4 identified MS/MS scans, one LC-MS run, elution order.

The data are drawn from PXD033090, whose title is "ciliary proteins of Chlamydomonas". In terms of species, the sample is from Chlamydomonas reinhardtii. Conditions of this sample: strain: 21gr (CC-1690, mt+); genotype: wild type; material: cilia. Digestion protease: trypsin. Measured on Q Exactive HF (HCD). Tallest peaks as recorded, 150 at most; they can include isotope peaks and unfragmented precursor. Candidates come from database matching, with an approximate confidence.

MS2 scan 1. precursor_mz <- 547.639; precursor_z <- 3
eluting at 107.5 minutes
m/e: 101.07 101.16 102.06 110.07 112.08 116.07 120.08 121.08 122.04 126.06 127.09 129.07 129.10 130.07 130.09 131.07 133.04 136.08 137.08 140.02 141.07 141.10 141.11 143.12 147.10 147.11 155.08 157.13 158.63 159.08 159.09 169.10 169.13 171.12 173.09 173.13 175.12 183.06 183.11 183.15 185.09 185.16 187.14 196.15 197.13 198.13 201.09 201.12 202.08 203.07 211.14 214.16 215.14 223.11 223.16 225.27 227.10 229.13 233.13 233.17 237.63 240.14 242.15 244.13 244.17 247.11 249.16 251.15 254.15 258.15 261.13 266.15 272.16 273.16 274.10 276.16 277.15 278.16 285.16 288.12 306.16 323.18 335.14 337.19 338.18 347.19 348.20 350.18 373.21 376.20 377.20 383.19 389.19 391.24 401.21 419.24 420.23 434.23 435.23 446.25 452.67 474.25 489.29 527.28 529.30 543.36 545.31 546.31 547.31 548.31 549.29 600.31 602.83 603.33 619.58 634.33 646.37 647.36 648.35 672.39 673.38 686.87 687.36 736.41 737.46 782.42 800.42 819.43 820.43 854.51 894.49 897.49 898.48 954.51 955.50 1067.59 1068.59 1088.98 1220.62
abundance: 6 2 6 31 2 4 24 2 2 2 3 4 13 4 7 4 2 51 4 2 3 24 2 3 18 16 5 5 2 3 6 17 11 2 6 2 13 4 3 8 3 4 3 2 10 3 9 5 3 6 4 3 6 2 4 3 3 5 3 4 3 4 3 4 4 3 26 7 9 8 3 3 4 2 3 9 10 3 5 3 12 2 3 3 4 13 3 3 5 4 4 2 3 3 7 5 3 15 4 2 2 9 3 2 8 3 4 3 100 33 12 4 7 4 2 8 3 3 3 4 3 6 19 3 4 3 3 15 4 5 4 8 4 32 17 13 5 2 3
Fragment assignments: y1 +R = 175.12, y2 +Y = 338.18, y4 +YV = 600.31, y7 +PLS = 897.49, y8 +G = 954.51, y9 +I = 1067.59, y10(2+) +H = 602.83, y12(2+) +PA = 686.87, b2 +VP = 197.13, y3-H2O = 419.24, y6-H2O = 782.42, a2 = 169.13, internal APA = 240.14, internal PAP = 266.15, internal PAH = 306.16, internal PAPA = 337.19, internal APAH = 377.20, internal PAPAH = 474.25, imm(H) = 110.07, imm(Y) = 136.08, imm(Y) 13C = 137.08, b2 13C = 198.13, y10(2+) 13C = 603.33, y7 13C = 898.48, y8 13C = 955.50, y9 13C = 1068.59
Top hit: VPAPAHIGPLSYVYR isolated at M+1
Match confidence: very high, 99%
Monoisotopic mass: 1638.8882 Da

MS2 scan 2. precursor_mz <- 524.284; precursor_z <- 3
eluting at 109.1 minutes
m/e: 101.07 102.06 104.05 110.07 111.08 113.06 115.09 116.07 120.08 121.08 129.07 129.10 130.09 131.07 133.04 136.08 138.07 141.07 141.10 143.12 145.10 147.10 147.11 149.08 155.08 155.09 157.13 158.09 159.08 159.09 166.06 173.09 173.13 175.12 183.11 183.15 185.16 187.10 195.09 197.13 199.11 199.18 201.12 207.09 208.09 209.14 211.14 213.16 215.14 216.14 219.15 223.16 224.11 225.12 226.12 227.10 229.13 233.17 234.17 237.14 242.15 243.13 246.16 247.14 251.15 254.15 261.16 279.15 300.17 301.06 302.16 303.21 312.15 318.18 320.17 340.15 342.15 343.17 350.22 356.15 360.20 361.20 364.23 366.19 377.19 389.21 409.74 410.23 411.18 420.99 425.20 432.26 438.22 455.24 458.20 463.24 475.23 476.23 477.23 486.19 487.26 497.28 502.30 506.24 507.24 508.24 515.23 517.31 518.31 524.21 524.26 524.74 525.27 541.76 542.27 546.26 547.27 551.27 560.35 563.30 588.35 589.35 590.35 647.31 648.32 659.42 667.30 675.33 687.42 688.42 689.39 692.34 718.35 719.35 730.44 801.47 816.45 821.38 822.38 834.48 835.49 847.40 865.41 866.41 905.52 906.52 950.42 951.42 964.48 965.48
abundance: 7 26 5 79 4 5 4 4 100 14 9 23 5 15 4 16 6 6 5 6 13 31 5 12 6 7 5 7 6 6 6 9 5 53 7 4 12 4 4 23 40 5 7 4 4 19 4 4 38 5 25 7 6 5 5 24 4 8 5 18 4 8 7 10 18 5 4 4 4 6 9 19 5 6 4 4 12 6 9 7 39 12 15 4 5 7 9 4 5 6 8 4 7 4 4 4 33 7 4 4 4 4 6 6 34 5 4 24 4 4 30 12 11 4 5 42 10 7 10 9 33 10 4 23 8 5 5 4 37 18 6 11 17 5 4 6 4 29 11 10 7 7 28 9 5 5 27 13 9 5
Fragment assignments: y1 +R = 175.12, y2 +A = 246.16, y3 +N = 360.20, y4 +D = 475.23, y5 +A = 546.26, y6 +T = 647.31, y7 +A = 718.35, y8 +F = 865.41, y9 +V = 964.48, y10(2+) +H = 551.27, b2 +EL = 243.13, y1-NH3 = 158.09, y2-NH3 = 229.13, y3-NH3 = 343.17, y4-NH3 = 458.20, y8-H2O = 847.40, y10-H2O(2+) = 542.27, b2-H2O = 225.12, b5-H2O = 588.35, b6-H2O = 687.42, b7-H2O = 834.48, b8-H2O = 905.52, a1 = 102.06, a2 = 215.14, internal AT-CO = 145.10, internal AT-H2O = 155.08, internal AT = 173.09, internal HV-CO = 209.14, internal VF-CO = 219.15, internal LH-CO = 223.16, internal HV = 237.14, internal VF = 247.14, internal LH = 251.15, internal VFA = 318.18, internal LHV = 350.22, internal LLH = 364.23, imm(H) = 110.07, imm(F) = 120.08, imm(H) 13C = 111.08, imm(F) 13C = 121.08, a2 13C = 216.14, y3 13C = 361.20, y4 13C = 476.23, y4 13C2 = 477.23, y5 13C = 547.27, b5-H2O 13C = 589.35, b5-H2O 13C2 = 590.35, y6 13C = 648.32, b6-H2O 13C = 688.42, y7 13C = 719.35, b7-H2O 13C = 835.49, y8 13C = 866.41, b8-H2O 13C = 906.52, y9 13C = 965.48
Top hit: ELLLHVFATADNAR isolated at M+1
Match confidence: high, 90%
Monoisotopic mass: 1568.8311 Da

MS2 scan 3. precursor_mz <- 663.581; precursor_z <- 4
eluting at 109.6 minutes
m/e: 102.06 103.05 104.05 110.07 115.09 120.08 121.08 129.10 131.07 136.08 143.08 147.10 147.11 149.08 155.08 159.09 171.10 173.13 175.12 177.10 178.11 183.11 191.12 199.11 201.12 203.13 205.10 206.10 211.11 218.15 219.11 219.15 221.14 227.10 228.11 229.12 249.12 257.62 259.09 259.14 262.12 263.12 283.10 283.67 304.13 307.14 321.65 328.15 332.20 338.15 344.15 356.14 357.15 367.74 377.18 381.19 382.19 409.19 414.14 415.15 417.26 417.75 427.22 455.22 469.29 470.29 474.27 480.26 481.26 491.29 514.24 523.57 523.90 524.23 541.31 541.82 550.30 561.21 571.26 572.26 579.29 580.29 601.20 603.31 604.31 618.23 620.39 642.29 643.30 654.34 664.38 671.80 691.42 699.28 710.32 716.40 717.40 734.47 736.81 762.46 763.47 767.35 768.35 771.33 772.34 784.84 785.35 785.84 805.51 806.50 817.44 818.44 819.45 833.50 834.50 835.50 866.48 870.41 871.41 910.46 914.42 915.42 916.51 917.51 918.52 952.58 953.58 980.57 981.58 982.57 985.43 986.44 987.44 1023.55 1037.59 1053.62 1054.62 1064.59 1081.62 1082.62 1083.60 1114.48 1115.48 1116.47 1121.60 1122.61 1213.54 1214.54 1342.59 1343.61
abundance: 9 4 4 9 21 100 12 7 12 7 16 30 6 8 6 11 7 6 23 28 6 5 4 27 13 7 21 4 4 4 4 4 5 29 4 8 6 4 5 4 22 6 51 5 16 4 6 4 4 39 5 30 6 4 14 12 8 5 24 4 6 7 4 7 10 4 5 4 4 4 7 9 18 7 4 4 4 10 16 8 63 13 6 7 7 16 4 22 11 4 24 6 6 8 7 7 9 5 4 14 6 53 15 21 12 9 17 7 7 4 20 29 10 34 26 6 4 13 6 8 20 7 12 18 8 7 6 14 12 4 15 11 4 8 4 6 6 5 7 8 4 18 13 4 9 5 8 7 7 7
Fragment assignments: y1 +R = 175.12, y3 +SD = 377.18, y4 +H = 514.24, y4(2+) = 257.62, y5 +G = 571.26, y6 +A = 642.29, y6(2+) = 321.65, y7 +E = 771.33, y8 +V = 870.41, y9 +D = 985.43, y10 +E = 1114.48, y11 +V = 1213.54, y12 +E = 1342.59, y12(2+) = 671.80, y14(2+) +PE = 784.84, y14(3+) = 523.57, b2 +AA = 143.08, b5 +GLR = 469.29, b6(2+) +P = 283.67, b7(2+) +P = 332.20, b8 +V = 762.46, b9 +A = 833.50, b9(2+) = 417.26, b10 +F = 980.57, b11 +T = 1081.62, b11(2+) = 541.31, b11-NH3 = 1064.59, a2 = 115.09, a8 = 734.47, a9 = 805.51, a11 = 1053.62, internal TPE = 328.15, internal VED = 344.15, internal PEE = 356.14, internal PEEVED = 699.28, imm(E) = 102.06, imm(H) = 110.07, imm(F) = 120.08, imm(F) 13C = 121.08, internal PEE 13C = 357.15, b9(2+) 13C = 417.75, y14(3+) 13C = 523.90, y14(3+) 13C2 = 524.23, b11(2+) 13C = 541.82, y5 13C = 572.26, y6 13C = 643.30, b8 13C = 763.47, y7 13C = 772.34, y14(2+) 13C = 785.35, y14(2+) 13C2 = 785.84, a9 13C = 806.50, b9 13C = 834.50, b9 13C2 = 835.50, y8 13C = 871.41, b10 13C = 981.58, y9 13C = 986.44, y9 13C2 = 987.44, b11 13C = 1082.62, y10 13C = 1115.48, y10 13C2 = 1116.47, y11 13C = 1214.54
Top hit: AAGLRPPVAFTPEEVEDVEAGHSDR isolated at M+2
Match confidence: very high, 99%
Monoisotopic mass: 2648.2831 Da

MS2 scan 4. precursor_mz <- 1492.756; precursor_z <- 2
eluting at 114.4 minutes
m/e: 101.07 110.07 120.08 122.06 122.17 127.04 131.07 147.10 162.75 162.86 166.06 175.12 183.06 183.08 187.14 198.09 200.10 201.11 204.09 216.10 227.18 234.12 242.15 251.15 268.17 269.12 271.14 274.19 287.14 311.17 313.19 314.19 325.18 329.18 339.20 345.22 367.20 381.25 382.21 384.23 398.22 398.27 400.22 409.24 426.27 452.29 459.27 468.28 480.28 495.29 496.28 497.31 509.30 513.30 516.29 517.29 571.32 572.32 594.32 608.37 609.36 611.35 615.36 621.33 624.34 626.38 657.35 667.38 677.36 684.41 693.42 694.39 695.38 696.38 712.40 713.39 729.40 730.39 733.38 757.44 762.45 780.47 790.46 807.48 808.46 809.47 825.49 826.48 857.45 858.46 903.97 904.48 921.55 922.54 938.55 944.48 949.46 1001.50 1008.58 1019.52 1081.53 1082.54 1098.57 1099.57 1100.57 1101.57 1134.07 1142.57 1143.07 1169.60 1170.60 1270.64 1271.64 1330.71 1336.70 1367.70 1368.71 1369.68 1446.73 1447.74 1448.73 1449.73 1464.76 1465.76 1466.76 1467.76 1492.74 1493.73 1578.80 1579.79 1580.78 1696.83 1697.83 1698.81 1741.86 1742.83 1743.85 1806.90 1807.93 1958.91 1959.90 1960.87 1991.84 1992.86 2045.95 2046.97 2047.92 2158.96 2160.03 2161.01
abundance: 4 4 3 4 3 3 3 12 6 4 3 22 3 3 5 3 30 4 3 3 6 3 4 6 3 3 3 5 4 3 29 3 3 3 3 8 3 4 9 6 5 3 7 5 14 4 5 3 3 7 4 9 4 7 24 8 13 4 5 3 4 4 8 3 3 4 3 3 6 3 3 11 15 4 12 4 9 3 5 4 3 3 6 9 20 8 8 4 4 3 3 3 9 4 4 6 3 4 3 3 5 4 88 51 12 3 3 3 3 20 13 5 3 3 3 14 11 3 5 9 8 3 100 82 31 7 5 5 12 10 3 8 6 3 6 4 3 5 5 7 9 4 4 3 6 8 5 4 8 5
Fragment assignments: y1 +R = 175.12, y2 +V = 274.19, y3 +A = 345.22, y4 +N = 459.27, y5 +G = 516.29, y6 +V = 615.36, y7 +N = 729.40, y8 +Q = 857.45, y9 +S = 944.48, y10 +G = 1001.50, y11 +P = 1098.57, y12 +A = 1169.60, y13 +T = 1270.64, y14 +P = 1367.70, y15 +P = 1464.76, y16 +N = 1578.80, y17 +Y = 1741.86, y19 +GC(cam) = 1958.91, y20 +S = 2045.95, b2 +AQ = 200.10, b3 +I = 313.19, b4 +L = 426.27, b5 +A = 497.31, b6 +N = 611.35, b7 +T = 712.40, b8 +I = 825.49, y11-NH3 = 1081.53, y15-NH3 = 1447.74, b2-NH3 = 183.08, b4-NH3 = 409.24, b5-NH3 = 480.28, b6-NH3 = 594.32, b7-H2O = 694.39, b8-H2O = 807.48, b8-NH3 = 808.46, b10-NH3 = 1008.58, b16-NH3 = 1696.83, a4 = 398.27, a7 = 684.41, internal NT-H2O = 198.09, internal NT = 216.10, internal IL = 227.18, internal QI = 242.15, internal ANT-H2O = 269.12, internal NVG = 271.14, internal ANT = 287.14, internal NTI-H2O = 311.17, internal NTI = 329.18, internal PPTA = 367.20, internal LANT = 400.22, imm(Q) = 101.07, b2 13C = 201.11, b3 13C = 314.19, y5 13C = 517.29, b7 13C = 713.39, b8-NH3 13C = 809.47, y8 13C = 858.46, y11-NH3 13C = 1082.54, y11 13C = 1099.57, y11 13C2 = 1100.57, y11 13C3 = 1101.57, y12 13C = 1170.60, y13 13C = 1271.64, y14 13C = 1368.71, y15-NH3 13C = 1448.73, y15-NH3 13C2 = 1449.73, y15 13C = 1465.76, y15 13C2 = 1466.76, y15 13C3 = 1467.76, y16 13C = 1579.79, y16 13C2 = 1580.78, b16-NH3 13C = 1697.83, y19 13C = 1959.90, y20 13C = 2046.97
Top hit: AQILANTILSGC(cam)YNPPTAPGSQNVGNAVR isolated at M+1
Match confidence: very high, 99%
Monoisotopic mass: 2982.4982 Da